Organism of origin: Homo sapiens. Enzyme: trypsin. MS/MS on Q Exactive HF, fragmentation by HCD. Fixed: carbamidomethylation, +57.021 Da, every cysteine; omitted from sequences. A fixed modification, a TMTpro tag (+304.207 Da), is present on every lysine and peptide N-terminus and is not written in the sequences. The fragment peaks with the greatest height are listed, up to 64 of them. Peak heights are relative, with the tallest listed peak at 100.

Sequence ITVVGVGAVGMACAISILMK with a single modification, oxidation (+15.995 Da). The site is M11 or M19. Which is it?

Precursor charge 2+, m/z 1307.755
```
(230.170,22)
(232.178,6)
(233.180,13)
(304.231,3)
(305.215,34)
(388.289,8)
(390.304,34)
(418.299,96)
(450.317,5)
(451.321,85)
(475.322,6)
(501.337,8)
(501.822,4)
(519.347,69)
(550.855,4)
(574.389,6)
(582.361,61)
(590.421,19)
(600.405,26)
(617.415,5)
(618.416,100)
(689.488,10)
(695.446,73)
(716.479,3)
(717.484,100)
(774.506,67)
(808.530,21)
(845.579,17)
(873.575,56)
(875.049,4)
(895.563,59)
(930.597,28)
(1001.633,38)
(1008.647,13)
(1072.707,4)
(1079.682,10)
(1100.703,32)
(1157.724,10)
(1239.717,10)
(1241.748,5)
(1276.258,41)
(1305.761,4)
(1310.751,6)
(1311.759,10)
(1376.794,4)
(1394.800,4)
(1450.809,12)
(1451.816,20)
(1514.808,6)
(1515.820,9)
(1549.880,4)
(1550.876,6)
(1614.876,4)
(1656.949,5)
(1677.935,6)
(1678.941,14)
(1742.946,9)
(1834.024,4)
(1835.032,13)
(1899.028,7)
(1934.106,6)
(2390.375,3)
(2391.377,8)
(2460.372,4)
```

y2 at 582.361, y3 at 695.446 and y5 at 895.563 will fit M11 but will not fit M19. The answer is M11, corresponding to ITVVGVGAVGM[Oxidation]ACAISILMK.

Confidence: firm, 99%
Fragment assignments: 305.215 intact tag, 390.304 a1, 418.299 b1, 451.321 y1, 501.337 b2-H2O, 519.347 b2, 582.361 y2, 590.421 a3, 600.405 b3-H2O, 618.416 b3, 689.488 a4, 695.446 y3, 717.484 b4, 774.506 b5, 808.530 y4, 845.579 a6, 873.575 b6, 895.563 y5, 930.597 b7, 1001.633 b8, 1008.647 y6, 1072.707 a9, 1079.682 y7, 1100.703 b9, 1157.724 b10, 1239.717 y8, 1310.751 y9, 1450.809 y11-CH4SO, 1451.816 y11-CH4SO isotope, 1514.808 y11, 1515.820 y11 isotope, 1549.880 y12-CH4SO, 1550.876 y12-CH4SO isotope, 1677.935 y14-CH4SO, 1834.024 y16-CH4SO